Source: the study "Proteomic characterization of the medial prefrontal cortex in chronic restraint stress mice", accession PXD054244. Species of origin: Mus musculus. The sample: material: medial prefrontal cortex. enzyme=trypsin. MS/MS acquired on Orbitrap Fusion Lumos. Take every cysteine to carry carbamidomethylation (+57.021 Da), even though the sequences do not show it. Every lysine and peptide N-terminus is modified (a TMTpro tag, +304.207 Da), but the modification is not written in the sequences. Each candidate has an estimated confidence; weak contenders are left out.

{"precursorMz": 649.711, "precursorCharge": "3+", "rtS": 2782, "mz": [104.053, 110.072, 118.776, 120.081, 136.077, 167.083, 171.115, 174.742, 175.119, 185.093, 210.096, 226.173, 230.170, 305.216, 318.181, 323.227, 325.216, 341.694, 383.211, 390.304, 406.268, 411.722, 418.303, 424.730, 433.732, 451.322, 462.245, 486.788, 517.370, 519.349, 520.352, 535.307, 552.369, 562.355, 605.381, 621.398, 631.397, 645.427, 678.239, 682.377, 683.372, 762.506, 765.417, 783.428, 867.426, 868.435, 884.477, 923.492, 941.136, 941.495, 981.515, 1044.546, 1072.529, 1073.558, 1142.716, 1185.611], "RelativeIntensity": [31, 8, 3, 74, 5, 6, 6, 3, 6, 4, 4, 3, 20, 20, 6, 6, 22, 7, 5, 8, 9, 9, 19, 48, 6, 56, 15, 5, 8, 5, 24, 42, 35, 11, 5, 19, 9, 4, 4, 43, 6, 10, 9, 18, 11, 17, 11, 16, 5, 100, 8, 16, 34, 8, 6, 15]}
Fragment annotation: 451.322 = y1, 552.369 = y2, 325.216 = y3++, 762.506 = y4, 406.268 = b1, 535.307 = b2, 682.377 = b3, 783.428 = b4, 884.477 = b5, 941.495 = b6, 1072.529 = b7, 1185.611 = b8, 765.417 = b4-H2O, 923.492 = b6-H2O, 1044.546 = a7, 104.053 = M immonium, 120.081 = F immonium, 305.216 = intact tag
Rank 1: TEFTTGMILPTK
Est. probability: 99%
Mods: only the fixed ones
Elemental formula: C76[13C]14H149N15[15N]4O25S
Calculated monoisotopic mass: 1946.1044 Da
Organism: Mus musculus